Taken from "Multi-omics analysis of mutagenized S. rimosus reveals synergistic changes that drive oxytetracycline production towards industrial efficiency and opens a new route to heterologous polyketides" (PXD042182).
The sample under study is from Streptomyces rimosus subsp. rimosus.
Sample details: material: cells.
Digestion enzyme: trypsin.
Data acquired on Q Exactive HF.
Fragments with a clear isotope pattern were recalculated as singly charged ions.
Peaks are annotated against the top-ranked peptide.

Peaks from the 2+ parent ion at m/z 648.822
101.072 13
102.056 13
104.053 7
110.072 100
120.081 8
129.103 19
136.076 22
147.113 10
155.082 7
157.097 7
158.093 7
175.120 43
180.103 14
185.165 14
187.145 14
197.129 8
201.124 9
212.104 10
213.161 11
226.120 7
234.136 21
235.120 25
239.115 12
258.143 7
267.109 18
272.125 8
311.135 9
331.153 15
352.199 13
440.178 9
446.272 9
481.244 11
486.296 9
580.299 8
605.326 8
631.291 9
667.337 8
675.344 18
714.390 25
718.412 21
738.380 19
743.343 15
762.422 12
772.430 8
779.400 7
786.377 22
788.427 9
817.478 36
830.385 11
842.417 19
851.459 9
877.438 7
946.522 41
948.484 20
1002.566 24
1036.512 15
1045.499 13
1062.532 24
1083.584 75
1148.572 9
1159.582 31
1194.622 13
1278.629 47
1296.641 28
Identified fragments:
102.056,immonium E
104.053,immonium M
110.072,immonium H
158.093,y1-NH3
175.120,y1
235.120,b2
331.153,b3-H2O
580.299,y10++
631.291,b6-NH3
762.422,y6
877.438,y7
948.484,y8
1045.499,y9-NH3
1062.532,y9
1159.582,y10
1296.641,prec
Likeliest peptide: HPNADLETLMR
How sure: firm
Modifications: none; Calculated monoisotopic mass: 1295.6292 Da; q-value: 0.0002; From protein: DNA topoisomerase (ATP-hydrolyzing) (gyrA1, A0ABY3Z1W3); Taxon: Streptomyces rimosus; Neutral mass: 1295.629 Da